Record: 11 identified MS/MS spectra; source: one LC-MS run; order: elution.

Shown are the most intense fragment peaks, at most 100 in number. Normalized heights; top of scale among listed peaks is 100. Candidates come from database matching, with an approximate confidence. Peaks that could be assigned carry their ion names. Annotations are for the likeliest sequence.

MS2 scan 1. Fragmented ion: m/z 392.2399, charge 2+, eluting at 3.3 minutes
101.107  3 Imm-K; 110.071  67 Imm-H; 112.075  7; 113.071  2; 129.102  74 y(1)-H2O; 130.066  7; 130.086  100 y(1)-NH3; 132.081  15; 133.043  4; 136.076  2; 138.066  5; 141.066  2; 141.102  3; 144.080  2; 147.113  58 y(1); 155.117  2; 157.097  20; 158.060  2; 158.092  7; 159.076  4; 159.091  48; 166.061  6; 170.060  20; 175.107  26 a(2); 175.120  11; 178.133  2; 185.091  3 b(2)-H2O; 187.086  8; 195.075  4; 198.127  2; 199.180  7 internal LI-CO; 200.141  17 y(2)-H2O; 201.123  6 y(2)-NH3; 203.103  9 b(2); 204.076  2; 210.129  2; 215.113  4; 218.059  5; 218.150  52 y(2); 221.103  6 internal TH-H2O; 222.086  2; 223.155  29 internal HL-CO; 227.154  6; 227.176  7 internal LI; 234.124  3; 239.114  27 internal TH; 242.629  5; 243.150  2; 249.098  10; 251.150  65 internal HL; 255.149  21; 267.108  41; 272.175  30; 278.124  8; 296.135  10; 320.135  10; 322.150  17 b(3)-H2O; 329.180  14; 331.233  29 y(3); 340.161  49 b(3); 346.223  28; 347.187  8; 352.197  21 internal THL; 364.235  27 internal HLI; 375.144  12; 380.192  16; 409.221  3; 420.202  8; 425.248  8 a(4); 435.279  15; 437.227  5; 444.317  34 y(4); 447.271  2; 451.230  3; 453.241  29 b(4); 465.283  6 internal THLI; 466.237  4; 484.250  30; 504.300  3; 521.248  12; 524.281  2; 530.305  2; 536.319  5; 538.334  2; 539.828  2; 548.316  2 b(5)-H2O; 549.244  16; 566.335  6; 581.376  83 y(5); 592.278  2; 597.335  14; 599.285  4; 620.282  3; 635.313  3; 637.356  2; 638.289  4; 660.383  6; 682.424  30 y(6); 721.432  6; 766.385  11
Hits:
1. TTHLIAK (almost certain, 99%)
Precursor error: +0.3 ppm | Measured neutral mass: 782.465 Da

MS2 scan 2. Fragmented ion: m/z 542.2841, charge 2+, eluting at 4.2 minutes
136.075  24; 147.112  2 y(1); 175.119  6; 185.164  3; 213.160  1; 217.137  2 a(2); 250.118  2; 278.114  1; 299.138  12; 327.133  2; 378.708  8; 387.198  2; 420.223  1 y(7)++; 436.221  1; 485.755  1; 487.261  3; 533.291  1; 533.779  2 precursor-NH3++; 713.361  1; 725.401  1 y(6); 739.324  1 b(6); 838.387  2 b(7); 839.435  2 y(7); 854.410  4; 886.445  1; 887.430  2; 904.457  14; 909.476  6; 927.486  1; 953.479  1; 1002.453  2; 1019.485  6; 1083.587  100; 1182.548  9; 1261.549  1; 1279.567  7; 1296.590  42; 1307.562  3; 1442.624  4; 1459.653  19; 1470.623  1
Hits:
1. MLNHENVVK (highly likely, 90%)
Precursor error: -0.6 ppm | Measured neutral mass: 1082.554 Da
Likely interfering peptide: YYNYDSSSRPQSR (3+, m/z 541.58): 175.12 is y(1) | 327.13 is b(2) | 487.26 is y(4) | 904.46 is y(8) | 1019.49 is y(9) | 1182.55 is y(10) | 1296.59 is y(11) | 1459.65 is y(12)

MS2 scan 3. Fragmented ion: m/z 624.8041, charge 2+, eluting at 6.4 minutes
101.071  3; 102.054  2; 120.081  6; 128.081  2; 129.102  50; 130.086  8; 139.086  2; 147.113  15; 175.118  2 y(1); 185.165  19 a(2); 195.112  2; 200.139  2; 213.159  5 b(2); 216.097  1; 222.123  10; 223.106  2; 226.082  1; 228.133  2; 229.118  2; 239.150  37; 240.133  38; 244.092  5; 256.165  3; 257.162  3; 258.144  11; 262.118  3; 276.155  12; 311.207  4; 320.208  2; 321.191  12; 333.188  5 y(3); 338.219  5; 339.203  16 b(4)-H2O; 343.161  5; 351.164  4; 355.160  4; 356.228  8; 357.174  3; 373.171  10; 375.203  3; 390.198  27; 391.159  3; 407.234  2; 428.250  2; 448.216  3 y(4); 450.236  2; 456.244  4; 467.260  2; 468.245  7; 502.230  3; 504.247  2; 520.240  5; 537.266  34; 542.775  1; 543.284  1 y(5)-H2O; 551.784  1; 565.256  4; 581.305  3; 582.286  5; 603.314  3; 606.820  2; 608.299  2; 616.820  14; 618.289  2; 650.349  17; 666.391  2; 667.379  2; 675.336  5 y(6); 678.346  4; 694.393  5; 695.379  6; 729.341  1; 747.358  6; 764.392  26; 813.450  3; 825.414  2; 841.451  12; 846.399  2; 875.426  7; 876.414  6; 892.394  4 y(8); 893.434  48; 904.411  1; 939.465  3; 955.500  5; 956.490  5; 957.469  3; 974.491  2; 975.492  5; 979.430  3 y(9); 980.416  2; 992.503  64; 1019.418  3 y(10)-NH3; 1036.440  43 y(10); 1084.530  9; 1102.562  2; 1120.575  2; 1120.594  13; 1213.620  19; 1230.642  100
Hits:
1. VIGSGC(+57.02)NLDSAR (highly likely, 90%)
Precursor error: +0.6 ppm | Measured neutral mass: 1247.594 Da

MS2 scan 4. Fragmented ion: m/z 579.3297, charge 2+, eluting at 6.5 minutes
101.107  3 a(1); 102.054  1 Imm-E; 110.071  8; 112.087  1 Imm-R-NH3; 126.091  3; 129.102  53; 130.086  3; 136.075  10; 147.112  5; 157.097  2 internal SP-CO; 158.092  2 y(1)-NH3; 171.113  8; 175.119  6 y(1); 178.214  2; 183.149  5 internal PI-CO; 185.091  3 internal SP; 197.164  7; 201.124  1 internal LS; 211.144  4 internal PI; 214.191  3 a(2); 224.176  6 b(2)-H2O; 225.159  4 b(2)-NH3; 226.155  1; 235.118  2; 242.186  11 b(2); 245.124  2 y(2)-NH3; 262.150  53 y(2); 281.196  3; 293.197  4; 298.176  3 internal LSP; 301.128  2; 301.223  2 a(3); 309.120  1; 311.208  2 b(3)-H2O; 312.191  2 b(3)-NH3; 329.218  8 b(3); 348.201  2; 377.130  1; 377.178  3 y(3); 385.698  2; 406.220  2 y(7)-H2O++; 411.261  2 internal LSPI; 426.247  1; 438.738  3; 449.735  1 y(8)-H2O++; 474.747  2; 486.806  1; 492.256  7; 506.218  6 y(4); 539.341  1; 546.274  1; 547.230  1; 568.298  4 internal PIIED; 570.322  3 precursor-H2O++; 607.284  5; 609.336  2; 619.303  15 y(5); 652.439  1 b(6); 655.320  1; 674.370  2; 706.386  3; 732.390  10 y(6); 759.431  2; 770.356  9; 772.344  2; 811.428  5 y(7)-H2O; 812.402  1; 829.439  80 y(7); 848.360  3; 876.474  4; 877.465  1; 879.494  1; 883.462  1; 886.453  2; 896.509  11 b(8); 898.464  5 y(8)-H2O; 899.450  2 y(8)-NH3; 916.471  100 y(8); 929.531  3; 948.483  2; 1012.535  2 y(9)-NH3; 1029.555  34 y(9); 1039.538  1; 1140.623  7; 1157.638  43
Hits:
1. KLSPIIEDSR (almost certain, 99%)
Precursor error: -0.3 ppm | Measured neutral mass: 1156.645 Da

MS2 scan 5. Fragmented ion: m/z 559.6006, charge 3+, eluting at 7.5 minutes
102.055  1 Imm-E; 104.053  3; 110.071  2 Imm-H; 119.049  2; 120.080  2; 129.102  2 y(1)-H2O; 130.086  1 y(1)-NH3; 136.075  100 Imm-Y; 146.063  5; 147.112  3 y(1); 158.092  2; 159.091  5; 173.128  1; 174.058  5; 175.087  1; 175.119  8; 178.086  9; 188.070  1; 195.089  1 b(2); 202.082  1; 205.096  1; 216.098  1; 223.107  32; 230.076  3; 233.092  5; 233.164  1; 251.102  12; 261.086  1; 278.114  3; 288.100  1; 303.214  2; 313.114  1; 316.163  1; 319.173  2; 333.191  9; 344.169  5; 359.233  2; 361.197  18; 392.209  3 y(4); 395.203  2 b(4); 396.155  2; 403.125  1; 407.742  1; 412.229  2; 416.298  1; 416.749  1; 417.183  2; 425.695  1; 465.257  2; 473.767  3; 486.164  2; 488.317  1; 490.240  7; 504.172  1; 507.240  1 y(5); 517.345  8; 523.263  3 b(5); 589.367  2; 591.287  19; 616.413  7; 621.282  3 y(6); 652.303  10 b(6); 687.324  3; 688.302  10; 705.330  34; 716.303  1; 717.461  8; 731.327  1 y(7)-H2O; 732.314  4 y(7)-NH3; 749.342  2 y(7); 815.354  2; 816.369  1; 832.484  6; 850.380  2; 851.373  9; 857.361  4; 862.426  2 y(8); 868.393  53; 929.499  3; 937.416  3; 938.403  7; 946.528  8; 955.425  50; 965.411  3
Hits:
1. HGSLQEYLQNDTGSK (almost certain, 99%)
Precursor error: -0.1 ppm | Measured neutral mass: 1675.780 Da

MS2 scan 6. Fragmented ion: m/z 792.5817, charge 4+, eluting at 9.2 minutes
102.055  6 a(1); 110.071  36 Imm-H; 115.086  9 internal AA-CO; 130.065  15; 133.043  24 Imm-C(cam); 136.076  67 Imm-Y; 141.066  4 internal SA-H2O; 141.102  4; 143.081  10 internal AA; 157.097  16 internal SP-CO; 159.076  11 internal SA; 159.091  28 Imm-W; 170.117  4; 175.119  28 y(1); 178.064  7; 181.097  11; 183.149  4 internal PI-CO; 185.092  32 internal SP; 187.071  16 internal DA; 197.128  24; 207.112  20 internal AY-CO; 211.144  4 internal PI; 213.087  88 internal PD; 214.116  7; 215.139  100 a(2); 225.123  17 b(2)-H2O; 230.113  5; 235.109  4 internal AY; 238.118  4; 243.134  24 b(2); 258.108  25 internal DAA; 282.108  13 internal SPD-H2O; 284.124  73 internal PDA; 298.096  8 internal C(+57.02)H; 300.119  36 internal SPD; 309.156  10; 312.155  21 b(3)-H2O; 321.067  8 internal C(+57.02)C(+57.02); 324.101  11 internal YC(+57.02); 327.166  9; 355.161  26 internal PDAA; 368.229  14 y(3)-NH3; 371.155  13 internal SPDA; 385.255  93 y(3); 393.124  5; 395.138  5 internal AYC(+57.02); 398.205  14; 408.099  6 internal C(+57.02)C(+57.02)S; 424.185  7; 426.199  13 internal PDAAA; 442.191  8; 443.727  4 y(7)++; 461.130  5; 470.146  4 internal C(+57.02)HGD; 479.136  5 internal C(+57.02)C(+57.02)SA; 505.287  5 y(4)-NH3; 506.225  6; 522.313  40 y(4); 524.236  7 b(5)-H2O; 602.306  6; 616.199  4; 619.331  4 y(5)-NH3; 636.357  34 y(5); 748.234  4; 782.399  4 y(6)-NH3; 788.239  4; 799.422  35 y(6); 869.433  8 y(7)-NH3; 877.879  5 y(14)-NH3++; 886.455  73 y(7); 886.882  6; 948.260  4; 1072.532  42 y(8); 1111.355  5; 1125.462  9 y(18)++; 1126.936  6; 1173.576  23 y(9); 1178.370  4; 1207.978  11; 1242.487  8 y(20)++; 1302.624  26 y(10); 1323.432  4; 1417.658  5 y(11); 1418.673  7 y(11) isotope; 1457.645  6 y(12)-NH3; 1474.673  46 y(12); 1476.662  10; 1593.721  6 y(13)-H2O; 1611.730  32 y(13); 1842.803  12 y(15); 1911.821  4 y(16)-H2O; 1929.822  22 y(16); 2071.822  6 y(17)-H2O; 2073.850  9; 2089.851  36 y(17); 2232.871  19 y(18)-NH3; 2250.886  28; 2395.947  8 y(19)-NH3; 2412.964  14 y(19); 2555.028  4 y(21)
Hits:
1. ELSPDAAAYC(+57.02)C(+57.02)SAC(+57.02)HGDETWSYNHPIR (almost certain, 99%)
Precursor error: +0.3 ppm | Measured neutral mass: 3166.298 Da

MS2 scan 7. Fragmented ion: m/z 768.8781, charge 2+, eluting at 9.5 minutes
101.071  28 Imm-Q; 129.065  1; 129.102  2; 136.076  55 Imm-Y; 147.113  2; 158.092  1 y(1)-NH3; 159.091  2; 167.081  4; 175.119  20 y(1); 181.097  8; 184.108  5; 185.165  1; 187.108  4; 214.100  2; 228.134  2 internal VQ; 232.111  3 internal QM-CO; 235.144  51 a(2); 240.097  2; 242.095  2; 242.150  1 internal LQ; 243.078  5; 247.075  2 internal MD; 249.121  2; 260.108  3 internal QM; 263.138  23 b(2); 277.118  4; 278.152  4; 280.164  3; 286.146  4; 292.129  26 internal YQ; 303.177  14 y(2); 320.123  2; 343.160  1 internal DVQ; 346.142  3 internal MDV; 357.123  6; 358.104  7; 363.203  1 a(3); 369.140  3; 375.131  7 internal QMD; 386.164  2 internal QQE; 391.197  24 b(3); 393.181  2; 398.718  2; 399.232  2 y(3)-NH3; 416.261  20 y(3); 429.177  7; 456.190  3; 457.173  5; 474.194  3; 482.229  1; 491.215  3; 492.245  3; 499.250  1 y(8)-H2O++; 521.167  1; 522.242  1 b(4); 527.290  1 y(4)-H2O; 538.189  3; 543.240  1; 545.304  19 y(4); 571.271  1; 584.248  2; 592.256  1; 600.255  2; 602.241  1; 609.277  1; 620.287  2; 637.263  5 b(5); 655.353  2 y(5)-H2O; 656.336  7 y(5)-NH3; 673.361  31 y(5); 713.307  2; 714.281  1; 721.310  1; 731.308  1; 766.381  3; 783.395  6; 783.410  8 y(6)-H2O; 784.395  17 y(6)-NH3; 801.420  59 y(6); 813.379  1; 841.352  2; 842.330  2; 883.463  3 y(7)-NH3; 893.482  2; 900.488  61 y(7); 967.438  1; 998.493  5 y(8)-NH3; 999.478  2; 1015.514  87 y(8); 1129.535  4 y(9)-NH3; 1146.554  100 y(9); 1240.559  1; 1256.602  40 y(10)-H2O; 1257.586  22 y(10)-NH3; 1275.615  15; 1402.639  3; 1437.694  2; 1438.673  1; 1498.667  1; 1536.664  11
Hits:
1. VYQMDVQQELQR (almost certain, 99%)
Precursor error: +0.9 ppm | Measured neutral mass: 1535.742 Da

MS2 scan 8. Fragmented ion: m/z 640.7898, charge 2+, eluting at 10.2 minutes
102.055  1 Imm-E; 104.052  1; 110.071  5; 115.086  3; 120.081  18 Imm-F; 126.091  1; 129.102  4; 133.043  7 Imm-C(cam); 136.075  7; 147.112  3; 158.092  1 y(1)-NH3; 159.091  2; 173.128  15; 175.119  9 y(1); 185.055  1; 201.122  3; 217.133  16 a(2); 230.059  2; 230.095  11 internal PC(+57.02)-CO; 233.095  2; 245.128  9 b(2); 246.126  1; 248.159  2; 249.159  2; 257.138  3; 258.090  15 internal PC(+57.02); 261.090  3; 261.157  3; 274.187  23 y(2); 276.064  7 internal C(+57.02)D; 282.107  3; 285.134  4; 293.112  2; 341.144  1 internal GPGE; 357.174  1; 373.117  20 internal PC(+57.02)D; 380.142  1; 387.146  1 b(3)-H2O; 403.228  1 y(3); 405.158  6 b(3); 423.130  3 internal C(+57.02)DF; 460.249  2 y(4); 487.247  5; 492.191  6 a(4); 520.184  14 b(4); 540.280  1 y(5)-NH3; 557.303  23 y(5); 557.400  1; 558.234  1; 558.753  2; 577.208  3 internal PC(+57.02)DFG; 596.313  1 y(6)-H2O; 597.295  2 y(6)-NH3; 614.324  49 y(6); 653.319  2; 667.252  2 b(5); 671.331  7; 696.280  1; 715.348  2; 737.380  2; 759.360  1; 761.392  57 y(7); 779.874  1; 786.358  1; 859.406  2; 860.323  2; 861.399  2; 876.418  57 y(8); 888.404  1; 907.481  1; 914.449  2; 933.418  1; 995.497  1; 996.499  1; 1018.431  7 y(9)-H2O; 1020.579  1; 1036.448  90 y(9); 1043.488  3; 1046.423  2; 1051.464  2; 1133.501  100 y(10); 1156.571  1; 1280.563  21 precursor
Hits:
1. FPC(+57.02)DFGPGEVR (almost certain, 99%)
Precursor error: -0.4 ppm | Measured neutral mass: 1279.565 Da
Likely interfering peptide: SLYESWLEKDPSPENK (3+, m/z 641.31): 147.11 is y(1) | 201.12 is b(2) | 261.16 is y(2) | 487.25 is y(4) | 671.33 is y(6) | 786.36 is y(7) | 914.45 is y(8)

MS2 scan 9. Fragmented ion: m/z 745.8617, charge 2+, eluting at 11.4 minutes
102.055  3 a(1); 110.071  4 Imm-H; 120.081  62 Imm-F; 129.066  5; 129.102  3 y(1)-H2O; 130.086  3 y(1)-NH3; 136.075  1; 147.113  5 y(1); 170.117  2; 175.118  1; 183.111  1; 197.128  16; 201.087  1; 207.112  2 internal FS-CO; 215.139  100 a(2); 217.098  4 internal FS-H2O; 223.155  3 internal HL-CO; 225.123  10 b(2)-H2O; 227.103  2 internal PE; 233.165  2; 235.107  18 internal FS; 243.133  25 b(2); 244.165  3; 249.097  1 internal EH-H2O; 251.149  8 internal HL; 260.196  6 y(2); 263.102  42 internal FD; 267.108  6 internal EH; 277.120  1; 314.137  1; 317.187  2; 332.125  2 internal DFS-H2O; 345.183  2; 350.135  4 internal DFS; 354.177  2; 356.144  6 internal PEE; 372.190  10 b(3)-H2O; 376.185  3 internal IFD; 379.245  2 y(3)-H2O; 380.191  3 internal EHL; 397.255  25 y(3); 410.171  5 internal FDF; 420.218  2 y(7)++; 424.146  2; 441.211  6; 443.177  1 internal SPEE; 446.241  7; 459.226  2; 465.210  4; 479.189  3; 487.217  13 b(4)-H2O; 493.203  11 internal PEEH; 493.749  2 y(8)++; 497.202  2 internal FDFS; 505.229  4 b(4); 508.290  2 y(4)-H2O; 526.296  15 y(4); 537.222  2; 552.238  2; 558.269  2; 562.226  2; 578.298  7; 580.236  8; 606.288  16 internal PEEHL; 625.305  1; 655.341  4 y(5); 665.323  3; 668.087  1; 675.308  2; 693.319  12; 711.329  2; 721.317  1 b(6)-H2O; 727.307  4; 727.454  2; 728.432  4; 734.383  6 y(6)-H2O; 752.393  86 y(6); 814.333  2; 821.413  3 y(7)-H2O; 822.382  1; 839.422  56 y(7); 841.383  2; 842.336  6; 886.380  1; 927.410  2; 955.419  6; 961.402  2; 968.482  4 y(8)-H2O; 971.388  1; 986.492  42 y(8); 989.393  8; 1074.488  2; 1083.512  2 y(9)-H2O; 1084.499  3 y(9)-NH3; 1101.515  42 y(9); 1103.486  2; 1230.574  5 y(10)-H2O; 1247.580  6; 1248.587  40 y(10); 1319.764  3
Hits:
1. EIFDFSPEEHLK (almost certain, 99%)
Precursor error: -0.0 ppm | Measured neutral mass: 1489.709 Da

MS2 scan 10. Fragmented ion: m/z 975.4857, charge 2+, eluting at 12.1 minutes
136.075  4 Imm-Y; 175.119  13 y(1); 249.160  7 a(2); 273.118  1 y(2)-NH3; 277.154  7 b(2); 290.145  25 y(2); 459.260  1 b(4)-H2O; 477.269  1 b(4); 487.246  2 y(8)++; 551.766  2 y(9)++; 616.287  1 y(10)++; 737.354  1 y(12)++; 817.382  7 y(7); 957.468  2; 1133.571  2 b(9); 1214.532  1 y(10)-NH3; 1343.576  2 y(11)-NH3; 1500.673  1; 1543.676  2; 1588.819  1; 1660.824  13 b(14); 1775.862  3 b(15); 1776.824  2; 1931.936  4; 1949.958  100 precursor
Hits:
1. YLLSLEEERPALMDDR (almost certain, 99%)
Precursor error: +0.2 ppm | Measured neutral mass: 1948.957 Da

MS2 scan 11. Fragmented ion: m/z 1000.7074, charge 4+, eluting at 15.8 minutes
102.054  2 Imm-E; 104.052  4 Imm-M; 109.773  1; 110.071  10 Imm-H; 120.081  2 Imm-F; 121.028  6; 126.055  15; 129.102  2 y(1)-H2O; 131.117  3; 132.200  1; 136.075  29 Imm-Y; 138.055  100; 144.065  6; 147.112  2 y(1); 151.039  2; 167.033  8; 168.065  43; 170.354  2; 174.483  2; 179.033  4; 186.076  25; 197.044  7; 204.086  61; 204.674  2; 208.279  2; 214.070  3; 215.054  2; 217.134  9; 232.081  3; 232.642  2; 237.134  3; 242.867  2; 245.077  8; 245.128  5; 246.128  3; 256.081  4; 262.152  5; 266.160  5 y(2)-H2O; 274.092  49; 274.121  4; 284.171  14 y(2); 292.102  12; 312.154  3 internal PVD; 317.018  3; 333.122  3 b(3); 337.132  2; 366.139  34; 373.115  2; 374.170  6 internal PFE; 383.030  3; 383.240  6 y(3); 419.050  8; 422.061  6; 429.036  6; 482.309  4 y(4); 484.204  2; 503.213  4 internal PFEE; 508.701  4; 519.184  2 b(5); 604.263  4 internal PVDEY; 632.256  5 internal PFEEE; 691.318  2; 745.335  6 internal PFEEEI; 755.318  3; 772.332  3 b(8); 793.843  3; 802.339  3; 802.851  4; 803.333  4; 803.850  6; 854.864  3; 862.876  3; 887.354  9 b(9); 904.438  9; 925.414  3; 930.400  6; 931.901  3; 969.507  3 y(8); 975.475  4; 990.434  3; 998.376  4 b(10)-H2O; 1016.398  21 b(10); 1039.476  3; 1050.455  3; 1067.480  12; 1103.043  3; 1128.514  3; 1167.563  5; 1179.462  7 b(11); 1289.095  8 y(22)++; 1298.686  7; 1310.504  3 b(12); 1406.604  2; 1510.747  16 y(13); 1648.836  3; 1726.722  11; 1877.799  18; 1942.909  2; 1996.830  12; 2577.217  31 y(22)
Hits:
1. C(+57.02)TAADGPVDEYMLPFEEEIGQHPSLEDMQEVVVHK (highly likely, 90%)
Precursor error: -0.2 ppm | Measured neutral mass: 3998.800 Da

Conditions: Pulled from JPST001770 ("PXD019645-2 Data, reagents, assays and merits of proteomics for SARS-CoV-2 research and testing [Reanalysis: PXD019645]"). Cleaved with trypsin. Data were collected on Orbitrap Fusion Lumos.